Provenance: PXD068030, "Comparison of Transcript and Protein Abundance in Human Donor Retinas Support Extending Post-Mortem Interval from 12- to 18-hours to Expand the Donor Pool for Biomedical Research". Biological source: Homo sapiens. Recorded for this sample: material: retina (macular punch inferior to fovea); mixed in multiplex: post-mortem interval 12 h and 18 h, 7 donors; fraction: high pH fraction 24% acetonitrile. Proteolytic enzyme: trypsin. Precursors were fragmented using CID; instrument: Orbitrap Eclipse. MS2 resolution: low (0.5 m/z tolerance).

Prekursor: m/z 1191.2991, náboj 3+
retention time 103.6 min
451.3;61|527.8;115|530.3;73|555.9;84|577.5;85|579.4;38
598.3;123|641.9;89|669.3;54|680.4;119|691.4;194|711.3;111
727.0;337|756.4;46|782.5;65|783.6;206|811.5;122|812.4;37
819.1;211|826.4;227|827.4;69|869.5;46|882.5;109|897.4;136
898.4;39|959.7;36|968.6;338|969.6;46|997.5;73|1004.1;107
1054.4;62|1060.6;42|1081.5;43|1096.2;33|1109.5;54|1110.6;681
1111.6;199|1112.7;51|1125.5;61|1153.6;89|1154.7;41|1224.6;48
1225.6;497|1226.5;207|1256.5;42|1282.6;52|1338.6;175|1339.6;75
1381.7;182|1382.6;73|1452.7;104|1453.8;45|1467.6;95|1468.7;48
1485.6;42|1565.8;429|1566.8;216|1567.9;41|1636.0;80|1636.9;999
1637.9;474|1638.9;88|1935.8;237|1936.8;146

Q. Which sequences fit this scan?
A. [TMTpro]-GPAPELQGVEVALAPEELELDPMAMTQK[TMTpro] (confidence 0.99)

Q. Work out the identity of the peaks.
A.
| m/z | ion |
|---|---|
| 1636.9 | b14 |
| 1110.6 | y7 |
| 1225.6 | y8 |
| 1637.9 | b14 13C |
| 1565.8 | b13 |
| 968.6 | y14²⁺ |
| 727.0 | b12²⁺ |
| 1935.8 | y14 |
| 1566.8 | b13 13C |
| 819.1 | b14²⁺ |
| 1226.5 | y8 13C |
| 783.6 | b13²⁺ |
| 1111.6 | y7 13C |
| 691.4 | b11²⁺ |
| 1381.7 | b11 |
| 1338.6 | y9 |
| 1936.8 | y14 13C |
| 811.5 | y4 |
| 680.4 | y3 |
| 527.8 | b8²⁺ |
| 882.5 | y5 |
| 1004.1 | y15²⁺ |
| 1452.7 | b12 |
| 1467.6 | y10 |
| 641.9 | b10²⁺ |
| 1153.6 | b9 |
| 577.5 | b9²⁺ |
| 555.9 | y7²⁺ |
| 1339.6 | y9 13C |
| 997.5 | b7 |
| 1382.6 | b11 13C |
| 530.3 | b3 |
| 1054.4 | b8 |
| 451.3 | y1 |
| 1282.6 | b10 |
| 1468.7 | y10 13C |
| 869.5 | b6 |
| 756.4 | b5 |
| 1453.8 | b12 13C |
| 1060.6 | y16²⁺ |
| 1154.7 | b9 13C |
| 579.4 | y2 |
| 812.4 | y4 13C |
| 959.7 | y14-H2O²⁺ |
| 1096.2 | y17²⁺ |

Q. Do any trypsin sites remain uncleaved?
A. None were missed.

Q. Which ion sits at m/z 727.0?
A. m/z: 727.0 | Ion: b12²⁺ | Description: the first 12 residues (GPAPELQGVEVA), charge 2+

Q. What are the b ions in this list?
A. b3, b5, b6, b7, b8, b9, b10, b11, b12, b13 and b14.

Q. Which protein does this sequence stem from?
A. Splicing factor 3B subunit 2 (SF3B2, Q13435), residues 816 to 843.